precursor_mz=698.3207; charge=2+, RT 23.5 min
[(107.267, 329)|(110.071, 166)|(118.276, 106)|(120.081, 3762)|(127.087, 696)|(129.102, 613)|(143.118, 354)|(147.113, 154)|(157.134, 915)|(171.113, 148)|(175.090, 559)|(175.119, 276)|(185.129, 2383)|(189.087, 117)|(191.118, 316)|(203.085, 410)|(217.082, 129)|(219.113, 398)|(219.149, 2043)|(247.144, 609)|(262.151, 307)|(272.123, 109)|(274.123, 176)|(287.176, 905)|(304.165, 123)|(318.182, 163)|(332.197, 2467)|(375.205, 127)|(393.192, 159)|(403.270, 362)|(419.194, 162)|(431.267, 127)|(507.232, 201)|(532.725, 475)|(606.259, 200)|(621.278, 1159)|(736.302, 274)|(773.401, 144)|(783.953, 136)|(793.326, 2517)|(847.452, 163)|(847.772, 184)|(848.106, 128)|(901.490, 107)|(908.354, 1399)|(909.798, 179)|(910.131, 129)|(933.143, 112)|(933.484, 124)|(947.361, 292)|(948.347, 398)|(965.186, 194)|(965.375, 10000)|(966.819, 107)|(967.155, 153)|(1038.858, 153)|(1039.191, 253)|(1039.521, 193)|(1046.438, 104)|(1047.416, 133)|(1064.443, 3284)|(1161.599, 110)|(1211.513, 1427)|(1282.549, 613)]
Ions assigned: 175.119 y1, 262.151 y2, 393.192 y3, 507.232 y4, 621.278 y5, 736.302 y6, 793.326 y7, 908.354 y8, 965.375 y9, 1064.443 y10, 532.725 y10 2+, 1211.513 y11, 606.259 y11 2+, 1282.549 y12, 185.129 b2, 332.197 b3, 431.267 b4, 947.361 y9-H2O, 948.347 y9-NH3, 1046.438 y10-H2O, 1047.416 y10-NH3, 157.134 a2, 403.270 a4, 191.118 int AF-CO, 219.113 int AF, 219.149 int FV-CO, 247.144 int FV, 272.123 int VGD, 304.165 int FVG, 318.182 int AFV, 375.205 int AFVG, 419.194 int FVGD, 120.081 imm. F
Possible identities:
#1 IAFVGDGDNNMSR (confidence 0.99)
Chemical formula: C57H90N18O21S
Theoretical neutral mass: 1394.6249 Da
Precursor mass error: +1.4 ppm
Share of listed intensity explained: 83%
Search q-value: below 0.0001
Protein's organism: Akkermansia muciniphila

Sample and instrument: Species of origin: Akkermansia muciniphila ATCC BAA-835. Sample details: strain: MucT (ATCC BAA-835); material: cells; medium: basal medium; treatment: vehicle control; time: 21 h. Proteins were proteolysed with trypsin. Run on Orbitrap Exploris 480, fragmented with HCD.